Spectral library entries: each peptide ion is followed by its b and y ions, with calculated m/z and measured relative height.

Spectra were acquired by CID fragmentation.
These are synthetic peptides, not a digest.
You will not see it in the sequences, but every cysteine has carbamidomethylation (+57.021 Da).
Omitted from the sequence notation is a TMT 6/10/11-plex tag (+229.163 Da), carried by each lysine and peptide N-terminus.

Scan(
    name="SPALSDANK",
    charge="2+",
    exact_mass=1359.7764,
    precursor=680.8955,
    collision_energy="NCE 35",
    mz=[317.202, 376.276, 414.255, 474.272, 485.292, 490.319, 522.798, 561.356, 598.376, 676.383, 685.408, 763.415, 800.435, 871.472, 876.499, 947.536, 985.515, 1044.589],
    y=[45, 14, 1, 2, 14, 13, 15, 97, 27, 5, 2, 32, 91, 6, 14, 6, 8, 100],
    label=["b1+", "y1+", "b2+", "y7++", "b3+", "y2+", "y8++", "y3+", "b4+", "y4+", "b5+", "y5+", "b6+", "b7+", "y6+", "y7+", "b8+", "y8+"]
)

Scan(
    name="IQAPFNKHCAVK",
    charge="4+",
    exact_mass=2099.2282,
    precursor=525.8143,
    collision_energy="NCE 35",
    mz=[343.254, 353.710, 376.276, 400.914, 422.239, 438.929, 465.615, 471.313, 475.344, 542.350, 543.982, 546.381, 575.661, 586.668, 600.868, 629.390, 657.889, 697.919, 706.412, 731.424, 779.950, 786.471, 813.453, 815.469, 843.471, 900.514],
    y=[5, 6, 34, 3, 25, 7, 26, 45, 42, 66, 4, 58, 19, 3, 12, 100, 21, 48, 43, 9, 9, 6, 1, 2, 7, 3],
    label=["b1+", "y4++", "y1+", "y6+++", "y5++", "y7+++", "b8+++", "b2+", "y2+", "b3+", "y10+++", "y3+", "b11+++", "y11+++", "y6++", "b7++", "y7++", "b8++", "y4+", "y8++", "y9++", "b5+", "b10++", "y10++", "y5+", "b6+"]
)

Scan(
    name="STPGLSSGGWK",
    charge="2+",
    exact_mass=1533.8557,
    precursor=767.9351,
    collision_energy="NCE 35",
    mz=[317.202, 376.276, 418.250, 559.314, 562.355, 572.324, 609.838, 619.377, 676.398, 685.408, 772.440, 850.462, 859.472, 916.494, 963.546, 973.515, 1020.568, 1117.620, 1159.594, 1218.668],
    y=[17, 18, 33, 10, 9, 10, 5, 10, 17, 16, 3, 37, 5, 5, 7, 6, 9, 100, 9, 12],
    label=["b1+", "y1+", "b2+", "y9++", "y2+", "b4+", "y10++", "y3+", "y4+", "b5+", "b6+", "y6+", "b7+", "b8+", "y7+", "b9+", "y8+", "y9+", "b10+", "y10+"]
)

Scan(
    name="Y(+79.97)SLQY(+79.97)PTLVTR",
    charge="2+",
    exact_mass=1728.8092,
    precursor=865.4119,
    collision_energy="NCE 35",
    mz=[276.167, 343.713, 375.235, 473.200, 488.319, 529.258, 560.232, 585.800, 589.367, 629.316, 673.316, 686.420, 801.375, 929.449, 1044.404, 1057.508, 1141.457, 1170.592, 1242.505, 1257.624, 1355.589, 1454.657, 1555.705],
    y=[5, 3, 20, 64, 5, 3, 9, 2, 5, 1, 21, 55, 100, 24, 41, 11, 3, 8, 3, 23, 10, 10, 6],
    label=["y2+", "y6++", "y3+", "b1+", "y4+", "y8++", "b2+", "y9++", "y5+", "y10++", "b3+", "y6+", "b4+", "y7+", "b5+", "y8+", "b6+", "y9+", "b7+", "y10+", "b8+", "b9+", "b10+"]
)

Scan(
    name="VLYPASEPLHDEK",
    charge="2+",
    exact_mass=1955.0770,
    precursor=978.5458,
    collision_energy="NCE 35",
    mz=[329.239, 376.276, 442.323, 484.274, 505.318, 548.795, 605.386, 620.345, 668.877, 676.356, 702.439, 757.404, 757.888, 773.476, 790.912, 814.430, 860.508, 870.488, 967.541, 989.551, 1096.584, 1183.616, 1199.687, 1254.653, 1336.746, 1351.706, 1451.773, 1514.769, 1580.816, 1627.853],
    y=[30, 26, 61, 4, 41, 3, 92, 17, 2, 14, 6, 19, 9, 10, 7, 12, 19, 5, 51, 12, 9, 17, 4, 8, 4, 100, 24, 12, 9, 15],
    label=["b1+", "y1+", "b2+", "y6++", "y2+", "y7++", "b3+", "y3+", "b10++", "y10++", "b4+", "y4+", "y11++", "b5+", "b12++", "y12++", "b6+", "y5+", "y6+", "b7+", "y7+", "y8+", "b9+", "y9+", "b10+", "y10+", "b11+", "y11+", "b12+", "y12+"]
)

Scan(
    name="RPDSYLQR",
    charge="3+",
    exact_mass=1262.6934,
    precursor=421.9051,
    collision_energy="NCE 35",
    mz=[175.119, 193.639, 242.166, 290.166, 299.679, 303.178, 343.195, 386.271, 424.727, 439.722, 481.269, 545.298, 579.325, 666.357, 878.437, 961.530],
    y=[7, 3, 1, 1, 100, 5, 5, 2, 2, 1, 13, 18, 5, 31, 1, 1],
    label=["y1+", "b1++", "b2++", "y4++", "b3++", "y2+", "b4++", "b1+", "b5++", "y7++", "b6++", "b7++", "y4+", "y5+", "y7+", "b6+"]
)

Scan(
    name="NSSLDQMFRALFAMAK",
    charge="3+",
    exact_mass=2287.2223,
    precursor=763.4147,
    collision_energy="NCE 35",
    mz=[344.213, 376.276, 398.733, 431.245, 447.313, 490.794, 518.277, 568.844, 578.353, 631.361, 642.378, 649.390, 654.832, 690.351, 707.899, 746.388, 771.928, 796.459, 820.427, 829.441, 855.945, 874.447, 885.983, 909.543, 921.466, 929.499, 956.984, 973.016, 980.580, 1005.487, 1152.556, 1283.750, 1492.778],
    y=[5, 22, 2, 4, 16, 2, 5, 5, 18, 9, 6, 29, 18, 8, 7, 91, 100, 30, 14, 6, 7, 9, 6, 10, 13, 10, 8, 18, 14, 8, 4, 2, 1],
    label=["b1+", "y1+", "y5++", "b2+", "y2+", "y7++", "b3+", "y8++", "y3+", "b4+", "y9++", "y4+", "b9++", "b10++", "y10++", "b5+", "y11++", "y5+", "b12++", "y12++", "b13++", "b6+", "y13++", "y6+", "b14++", "y14++", "b15++", "y15++", "y7+", "b7+", "b8+", "y9+", "b11+"]
)

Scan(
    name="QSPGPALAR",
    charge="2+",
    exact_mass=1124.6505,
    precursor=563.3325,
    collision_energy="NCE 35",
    mz=[175.119, 246.156, 341.206, 358.229, 359.240, 384.722, 430.277, 445.261, 527.330, 542.314, 584.352, 599.335, 681.404, 696.388, 767.425, 768.436, 880.509, 951.546],
    y=[21, 4, 4, 63, 12, 24, 1, 62, 8, 22, 8, 18, 88, 1, 45, 100, 38, 45],
    label=["y1+", "y2+", "y7++", "b1+", "y3+", "y8++", "y4+", "b2+", "y5+", "b3+", "y6+", "b4+", "y7+", "b5+", "b6+", "y8+", "b7+", "b8+"]
)

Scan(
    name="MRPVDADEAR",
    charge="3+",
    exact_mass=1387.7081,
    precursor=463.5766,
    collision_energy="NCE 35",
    mz=[175.119, 245.616, 246.156, 259.160, 357.220, 361.211, 375.199, 388.183, 414.734, 436.709, 450.252, 490.226, 507.766, 514.760, 517.312, 561.263, 572.287, 607.805, 614.365, 676.290, 872.411],
    y=[10, 1, 69, 5, 5, 2, 24, 1, 54, 5, 6, 4, 78, 2, 4, 26, 100, 26, 1, 11, 3],
    label=["y1+", "y4++", "y2+", "b2++", "b4++", "b1+", "y3+", "y7++", "b5++", "y8++", "b6++", "y4+", "b7++", "y9++", "b2+", "y5+", "b8++", "b9++", "b3+", "y6+", "y8+"]
)